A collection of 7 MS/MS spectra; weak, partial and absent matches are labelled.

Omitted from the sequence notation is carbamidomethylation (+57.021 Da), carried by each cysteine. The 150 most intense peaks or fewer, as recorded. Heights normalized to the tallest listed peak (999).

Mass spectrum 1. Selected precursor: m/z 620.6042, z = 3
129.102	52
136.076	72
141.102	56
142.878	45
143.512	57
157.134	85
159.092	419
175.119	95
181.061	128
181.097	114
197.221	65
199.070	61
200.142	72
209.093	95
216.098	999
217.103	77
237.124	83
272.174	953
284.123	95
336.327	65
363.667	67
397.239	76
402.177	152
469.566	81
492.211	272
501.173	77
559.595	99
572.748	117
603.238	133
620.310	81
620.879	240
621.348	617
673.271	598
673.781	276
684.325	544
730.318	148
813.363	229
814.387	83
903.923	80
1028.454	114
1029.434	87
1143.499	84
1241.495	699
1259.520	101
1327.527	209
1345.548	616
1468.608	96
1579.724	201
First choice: SQWISN[Deamidated]DNTEGSHMPR (75%); SQWISNDN[Deamidated]TEGSHMPR (20%)
Protein: Uncharacterized protein LOC113498483 isoform X1 (LOC113498483, A0A7E5W108)
Precursor neutral mass: 1858.791 Da
Assigned peaks, assuming the first: [(159.092, "imm. W"), (175.119, "y1"), (199.070, "b2-NH3"), (216.098, "b2"), (217.103, "b2 isotope"), (272.174, "y2"), (402.177, "b3"), (673.271, "y12 2+"), (684.325, "y6"), (813.363, "y7"), (1028.454, "y9"), (1029.434, "b9-H2O"), (1143.499, "y10"), (1241.495, "y11-NH3"), (1327.527, "y12-H2O"), (1345.548, "y12")]

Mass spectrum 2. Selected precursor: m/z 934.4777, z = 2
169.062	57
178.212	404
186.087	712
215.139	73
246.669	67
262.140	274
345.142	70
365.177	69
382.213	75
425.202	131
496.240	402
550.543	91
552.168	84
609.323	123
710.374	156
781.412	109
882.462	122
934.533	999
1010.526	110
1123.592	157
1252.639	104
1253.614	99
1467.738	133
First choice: ANITSQELQTATIAYDK picked at isotope +1 (99%)
Mods: none
Molecular formula: C80H131N21O30
Bond coverage: 12 of 16
Precursor neutral mass: 1866.941 Da (M+1 peak)
Assigned peaks: [(169.062, "b2-NH3"), (186.087, "b2"), (215.139, "IT internal"), (262.140, "y2"), (345.142, "SQE internal"), (382.213, "b4-H2O"), (425.202, "y3"), (496.240, "y4"), (609.323, "y5"), (710.374, "y6"), (781.412, "y7"), (882.462, "y8"), (1010.526, "y9"), (1123.592, "y10"), (1252.639, "y11"), (1467.738, "y13")]

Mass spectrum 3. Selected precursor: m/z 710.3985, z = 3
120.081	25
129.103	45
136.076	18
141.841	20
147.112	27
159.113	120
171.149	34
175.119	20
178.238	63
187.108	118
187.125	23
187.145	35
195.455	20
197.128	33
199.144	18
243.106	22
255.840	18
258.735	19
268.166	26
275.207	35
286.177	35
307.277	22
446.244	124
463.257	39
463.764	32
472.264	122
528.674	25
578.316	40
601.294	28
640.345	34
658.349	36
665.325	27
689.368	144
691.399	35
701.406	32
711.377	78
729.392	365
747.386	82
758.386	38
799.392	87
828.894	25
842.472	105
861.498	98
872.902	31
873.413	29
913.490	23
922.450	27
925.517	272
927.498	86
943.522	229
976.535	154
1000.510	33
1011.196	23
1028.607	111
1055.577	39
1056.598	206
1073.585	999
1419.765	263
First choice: RTIAESAITLPN[Deamidated]GLLTSDKK (90%)
Mods: deamidation on N12
Molecular formula: C92H161N25O32
Bond coverage: 11 of 19
Protein: Protein piccolo-like (LOC113493897, A0A7E5VHF1)
Precursor neutral mass: 2128.174 Da
Assigned peaks: [(129.103, "y1-H2O"), (147.112, "y1"), (187.108, "y3-NH3 2+"), (268.166, "TIA-H2O internal"), (275.207, "y2"), (286.177, "TIA internal"), (463.257, "b9-H2O 2+"), (472.264, "b9 2+"), (578.316, "y5"), (640.345, "b6-H2O"), (658.349, "b6"), (691.399, "y6"), (729.392, "b7"), (842.472, "b8"), (861.498, "y8"), (925.517, "b9-H2O"), (943.522, "b9"), (976.535, "y9"), (1028.607, "a10"), (1055.577, "y10-H2O"), (1056.598, "b10"), (1073.585, "y10")]

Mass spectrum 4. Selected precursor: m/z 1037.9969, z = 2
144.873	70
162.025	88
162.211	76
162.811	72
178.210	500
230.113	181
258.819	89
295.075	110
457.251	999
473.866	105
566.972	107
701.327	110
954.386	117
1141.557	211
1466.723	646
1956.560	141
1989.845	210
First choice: TQMTFPEVGQAALEN[Deamidated]GPQR (90%)
Mods: deamidation on N15
Molecular formula: C88H139N25O31S
Bond coverage: 4 of 18
Protein: Proton-coupled amino acid transporter-like protein pathetic isoform X1 (LOC113494023, A0A7E5VIC7)
Precursor neutral mass: 2073.979 Da
Assigned peaks: [(230.113, "b2"), (457.251, "y4"), (1141.557, "y11"), (1466.723, "y14")]

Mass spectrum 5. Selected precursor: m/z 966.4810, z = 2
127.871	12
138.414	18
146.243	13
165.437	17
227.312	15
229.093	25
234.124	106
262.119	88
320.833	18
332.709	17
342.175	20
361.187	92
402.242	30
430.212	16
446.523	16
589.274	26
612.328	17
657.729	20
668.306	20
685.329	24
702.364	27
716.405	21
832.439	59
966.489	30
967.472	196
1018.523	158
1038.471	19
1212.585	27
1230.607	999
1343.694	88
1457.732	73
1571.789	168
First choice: NFVNNLPN[Deamidated]SQSSNINLR (98%)
Mods: deamidation on N8
Molecular formula: C81H130N26O29
Bond coverage: 8 of 16
Protein: Uncharacterized protein LOC113508006 isoform X1 (LOC113508006, A0A7E5X249)
Precursor neutral mass: 1930.947 Da
Assigned peaks: [(229.093, "NN internal"), (234.124, "a2"), (262.119, "b2"), (342.175, "NNL internal"), (361.187, "b3"), (402.242, "y3"), (589.274, "b5"), (685.329, "b6-NH3"), (702.364, "b6"), (716.405, "y6"), (966.489, "precursor 2+"), (1018.523, "y9"), (1230.607, "y11"), (1343.694, "y12"), (1457.732, "y13"), (1571.789, "y14")]

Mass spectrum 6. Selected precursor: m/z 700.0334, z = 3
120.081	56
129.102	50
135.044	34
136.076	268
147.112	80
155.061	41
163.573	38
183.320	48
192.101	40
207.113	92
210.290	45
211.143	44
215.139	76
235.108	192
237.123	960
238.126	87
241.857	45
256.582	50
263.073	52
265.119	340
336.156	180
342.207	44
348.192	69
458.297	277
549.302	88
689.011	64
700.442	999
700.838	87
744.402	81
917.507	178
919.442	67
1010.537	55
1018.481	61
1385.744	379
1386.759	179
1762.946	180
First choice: TYAYLTPDLW[Dioxidation]RDIPLTK (35%)
Precursor neutral mass: 2097.078 Da
Assigned peaks: [(129.102, "y1-H2O"), (136.076, "imm. Y"), (147.112, "y1"), (207.113, "YA-CO internal"), (211.143, "IP internal"), (215.139, "LT internal"), (235.108, "YA internal"), (237.123, "a2"), (238.126, "a2 isotope"), (265.119, "b2"), (336.156, "b3"), (348.192, "AYL internal"), (458.297, "y4"), (917.507, "y15 2+"), (1385.744, "y11"), (1386.759, "y11 isotope"), (1762.946, "y14")]

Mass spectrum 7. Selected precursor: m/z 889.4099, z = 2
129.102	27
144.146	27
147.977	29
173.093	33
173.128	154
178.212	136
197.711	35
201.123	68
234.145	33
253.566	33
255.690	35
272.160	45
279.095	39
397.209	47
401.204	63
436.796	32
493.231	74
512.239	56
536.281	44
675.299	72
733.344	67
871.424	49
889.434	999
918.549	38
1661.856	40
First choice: TVAEIEEHM[Oxidation]AN[Deamidated]GANFK (65%)
Precursor neutral mass: 1776.805 Da
Assigned peaks: [(129.102, "y1-H2O"), (173.128, "a2"), (201.123, "b2"), (272.160, "b3"), (401.204, "b4"), (536.281, "y5")]

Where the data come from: Organisms in this study: Spodoptera frugiperda and Trichoplusia ni. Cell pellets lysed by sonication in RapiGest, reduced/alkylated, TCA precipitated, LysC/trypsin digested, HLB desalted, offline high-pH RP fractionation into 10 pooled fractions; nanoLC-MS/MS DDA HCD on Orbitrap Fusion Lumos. The peptides come from proteins digested with trypsin. Note that fragments of known charge are reported as if singly charged.